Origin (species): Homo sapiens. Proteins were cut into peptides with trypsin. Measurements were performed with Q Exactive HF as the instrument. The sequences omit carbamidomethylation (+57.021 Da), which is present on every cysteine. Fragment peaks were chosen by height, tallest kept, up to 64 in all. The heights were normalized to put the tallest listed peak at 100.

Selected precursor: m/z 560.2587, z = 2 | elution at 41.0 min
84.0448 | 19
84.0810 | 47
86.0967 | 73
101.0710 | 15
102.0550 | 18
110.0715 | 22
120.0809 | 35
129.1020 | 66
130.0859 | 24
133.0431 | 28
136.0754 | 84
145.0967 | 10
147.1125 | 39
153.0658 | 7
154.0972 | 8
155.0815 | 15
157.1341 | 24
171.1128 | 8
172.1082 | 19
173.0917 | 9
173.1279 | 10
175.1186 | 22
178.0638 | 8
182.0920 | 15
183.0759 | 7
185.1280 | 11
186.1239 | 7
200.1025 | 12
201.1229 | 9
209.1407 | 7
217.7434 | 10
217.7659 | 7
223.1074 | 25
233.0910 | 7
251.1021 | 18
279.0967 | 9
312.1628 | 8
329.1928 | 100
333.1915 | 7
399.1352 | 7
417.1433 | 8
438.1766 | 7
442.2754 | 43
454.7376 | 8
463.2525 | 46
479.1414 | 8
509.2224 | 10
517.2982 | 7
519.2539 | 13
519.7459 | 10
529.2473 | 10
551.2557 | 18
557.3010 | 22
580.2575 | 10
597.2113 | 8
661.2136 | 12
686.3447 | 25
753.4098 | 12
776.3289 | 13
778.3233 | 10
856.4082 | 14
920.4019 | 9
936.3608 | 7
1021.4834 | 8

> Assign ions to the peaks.
* 84.0448 = imm. E-H2O
* 86.0967 = imm. L/I
* 101.0710 = a1
* 102.0550 = imm. E
* 172.1082 = a2
* 175.1186 = y1
* 182.0920 = b2-H2O
* 183.0759 = b2-NH3
* 200.1025 = b2
* 312.1628 = y3-NH3
* 329.1928 = y3
* 417.1433 = b4-NH3
* 442.2754 = y4
* 479.1414 = SM[+15.9949]ED internal
* 551.2557 = p-H2O++
* 557.3010 = y5
* 661.2136 = b6-NH3
* 686.3447 = y6
* 856.4082 = y8-CH4SO

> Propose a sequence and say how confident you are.
- QASM[+15.9949]EDIPGR (99%)

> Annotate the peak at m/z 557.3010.
The identity of the m/z 557.3010 peak is y5: the last 5 residues (DIPGR), charge 1+.

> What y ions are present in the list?
y1, y3, y4, y5 and y6.

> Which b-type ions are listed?
b2.

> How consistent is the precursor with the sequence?
From the calculated m/z, 560.2586, an error of +0.2 ppm follows.